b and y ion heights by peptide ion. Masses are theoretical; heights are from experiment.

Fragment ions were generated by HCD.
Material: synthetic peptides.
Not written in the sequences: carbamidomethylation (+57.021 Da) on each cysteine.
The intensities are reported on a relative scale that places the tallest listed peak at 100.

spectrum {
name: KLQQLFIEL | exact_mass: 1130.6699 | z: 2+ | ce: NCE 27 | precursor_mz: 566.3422
| ProductMz | Relative intensity | ion |
| :-: | :-: | :-: |
| 132.102 | 40 | y1 |
| 242.186 | 1 | b2 |
| 261.145 | 19 | y2 |
| 306.197 | 4 | b5 2+ |
| 370.245 | 8 | b3 |
| 374.229 | 8 | y3 |
| 379.732 | 12 | b6 2+ |
| 436.274 | 1 | b7 2+ |
| 498.303 | 9 | b4 |
| 500.795 | 1 | b8 2+ |
| 521.297 | 3 | y4 |
| 611.388 | 40 | b5 |
| 758.456 | 100 | b6 |
| 871.540 | 100 | b7 |
| 1000.583 | 52 | b8 |
}

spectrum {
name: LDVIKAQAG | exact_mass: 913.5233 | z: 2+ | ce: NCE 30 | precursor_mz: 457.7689
| ProductMz | Relative intensity | ion |
| :-: | :-: | :-: |
| 147.076 | 21 | y2 |
| 229.118 | 100 | b2 |
| 275.135 | 6 | y3 |
| 328.187 | 38 | b3 |
| 343.713 | 5 | y7 2+ |
| 346.172 | 6 | y4 |
| 384.734 | 2 | b7 2+ |
| 420.253 | 1 | b8 2+ |
| 441.271 | 10 | b4 |
| 474.267 | 67 | y5 |
| 587.351 | 88 | y6 |
| 640.403 | 5 | b6 |
| 686.420 | 79 | y7 |
| 768.461 | 12 | b7 |
| 801.446 | 56 | y8 |
}

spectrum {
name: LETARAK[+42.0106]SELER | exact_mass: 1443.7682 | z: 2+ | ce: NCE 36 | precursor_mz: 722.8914
| ProductMz | Relative intensity | ion |
| :-: | :-: | :-: |
| 175.119 | 100 | y1 |
| 243.134 | 43 | b2 |
| 417.246 | 26 | y3 |
| 571.320 | 7 | b5 |
| 601.828 | 57 | y10 2+ |
| 633.320 | 24 | y5 |
| 803.426 | 20 | y6 |
| 812.462 | 7 | b7 |
| 874.463 | 44 | y7 |
| 899.495 | 18 | b8 |
| 1028.537 | 58 | b9 |
| 1141.621 | 18 | b10 |
| 1270.664 | 48 | b11 |
}

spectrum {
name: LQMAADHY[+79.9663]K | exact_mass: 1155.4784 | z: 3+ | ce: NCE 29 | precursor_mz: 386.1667
| ProductMz | Relative intensity | ion |
| :-: | :-: | :-: |
| 147.113 | 29 | y1 |
| 242.150 | 29 | b2 |
| 264.104 | 18 | y3 2+ |
| 321.618 | 21 | y4 2+ |
| 357.136 | 38 | y5 2+ |
| 390.142 | 95 | y2 |
| 392.655 | 70 | y6 2+ |
| 458.175 | 29 | y7 2+ |
| 527.201 | 91 | y3 |
| 642.228 | 54 | y4 |
| 713.265 | 81 | y5 |
| 784.303 | 100 | y6 |
| 915.343 | 5 | y7 |
}